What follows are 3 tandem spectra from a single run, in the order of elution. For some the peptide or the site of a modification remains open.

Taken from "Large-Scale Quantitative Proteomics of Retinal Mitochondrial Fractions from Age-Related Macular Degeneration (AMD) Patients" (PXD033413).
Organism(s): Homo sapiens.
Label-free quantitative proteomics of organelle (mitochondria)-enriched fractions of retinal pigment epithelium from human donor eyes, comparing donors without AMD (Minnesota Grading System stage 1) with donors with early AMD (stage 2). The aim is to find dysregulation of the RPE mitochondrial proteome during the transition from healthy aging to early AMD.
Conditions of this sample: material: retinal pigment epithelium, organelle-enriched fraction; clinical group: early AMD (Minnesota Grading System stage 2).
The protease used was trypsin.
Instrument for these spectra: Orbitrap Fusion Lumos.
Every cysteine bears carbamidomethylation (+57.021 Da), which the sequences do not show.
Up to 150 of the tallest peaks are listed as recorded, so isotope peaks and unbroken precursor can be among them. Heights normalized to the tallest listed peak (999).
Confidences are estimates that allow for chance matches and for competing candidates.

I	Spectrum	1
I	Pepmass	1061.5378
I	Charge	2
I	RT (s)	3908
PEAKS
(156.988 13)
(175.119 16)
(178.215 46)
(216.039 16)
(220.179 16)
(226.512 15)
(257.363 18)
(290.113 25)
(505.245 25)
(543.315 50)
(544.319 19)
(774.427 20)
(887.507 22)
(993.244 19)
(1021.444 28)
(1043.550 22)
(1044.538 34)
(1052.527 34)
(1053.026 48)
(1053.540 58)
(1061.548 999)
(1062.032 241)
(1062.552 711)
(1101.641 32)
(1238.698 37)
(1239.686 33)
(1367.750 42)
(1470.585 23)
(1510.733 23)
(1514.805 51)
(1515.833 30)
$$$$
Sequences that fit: {"GSYTAQFEHTILLRPTCK": "high, 90%"}
Order not fixed by the main ion series: G1-Q6, T10-I11, L13-R14, P15-K18
Peak identities: y4 = 505.25, y6 = 774.43, y7 = 887.51, y9 = 1101.64, y10 = 1238.70, y11 = 1367.75, y12 = 1514.81, b9 = 1021.44, b3-H2O = 290.11, precursor-H2O 2+ = 1052.53, precursor-NH3 2+ = 1053.03

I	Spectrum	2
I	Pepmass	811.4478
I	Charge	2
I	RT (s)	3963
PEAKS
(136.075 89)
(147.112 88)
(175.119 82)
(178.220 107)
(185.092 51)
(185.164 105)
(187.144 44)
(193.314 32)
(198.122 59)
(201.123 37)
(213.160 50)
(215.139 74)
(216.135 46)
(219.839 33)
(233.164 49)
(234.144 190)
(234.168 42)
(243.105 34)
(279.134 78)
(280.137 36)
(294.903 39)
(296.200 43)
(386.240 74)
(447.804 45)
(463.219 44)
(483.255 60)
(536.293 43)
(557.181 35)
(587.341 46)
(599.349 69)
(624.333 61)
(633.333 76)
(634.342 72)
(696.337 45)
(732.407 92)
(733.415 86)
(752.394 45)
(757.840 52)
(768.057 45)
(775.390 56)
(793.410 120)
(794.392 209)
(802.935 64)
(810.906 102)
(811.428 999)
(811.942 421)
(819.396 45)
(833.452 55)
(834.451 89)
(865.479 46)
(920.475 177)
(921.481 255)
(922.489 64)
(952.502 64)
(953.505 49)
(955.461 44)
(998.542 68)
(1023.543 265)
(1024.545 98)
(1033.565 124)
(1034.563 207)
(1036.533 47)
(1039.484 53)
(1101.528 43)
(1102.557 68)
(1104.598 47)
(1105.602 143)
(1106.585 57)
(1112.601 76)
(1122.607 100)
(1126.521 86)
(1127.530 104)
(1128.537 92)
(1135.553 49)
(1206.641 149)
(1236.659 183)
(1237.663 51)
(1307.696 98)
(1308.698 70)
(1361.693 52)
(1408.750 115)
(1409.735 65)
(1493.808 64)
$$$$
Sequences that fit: {"KSAVNVASIQNYLSK": "very high, 98%"}
Order not fixed by the main ion series: A3-V4, Y12-L13
Peak identities: y1 = 147.11, y2 = 234.14, y5 = 624.33, y6 = 752.39, y7 = 865.48, y8 = 952.50, y9 = 1023.54, y10 = 1122.61, y11 = 1236.66, y14 = 1493.81, b2 = 216.14, b4 = 386.24, b6 = 599.35, b10 = 998.54, b11 = 1112.60, y10-H2O = 1104.60, y10-NH3 = 1105.60, b2-H2O = 198.12, b5-NH3 = 483.26, precursor-NH3 2+ = 802.94, immonium Y = 136.08, y8 M+1 = 953.51, y9 M+1 = 1024.55, y11 M+1 = 1237.66
Another precursor seems to contribute: VLTTTALSTVSSGVQR (2+), giving y1 = 175.12, b2 = 213.16, b6 = 587.34, y6 = 633.33, y9 = 920.48, y10 = 1033.57

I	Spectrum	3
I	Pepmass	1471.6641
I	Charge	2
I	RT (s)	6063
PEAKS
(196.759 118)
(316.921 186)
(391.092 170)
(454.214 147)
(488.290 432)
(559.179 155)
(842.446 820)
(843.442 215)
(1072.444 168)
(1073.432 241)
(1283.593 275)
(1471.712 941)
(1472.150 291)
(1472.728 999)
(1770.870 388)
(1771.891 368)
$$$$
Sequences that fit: {"CDDSVGYFVEPCIVESKDPQEPIMK": "low, 60%", "something unlisted": "low, 40%"}
Peak identities: y4 = 488.29, y7 = 842.45, y15 = 1770.87, b3 = 391.09, b5-H2O = 559.18, y7 M+1 = 843.44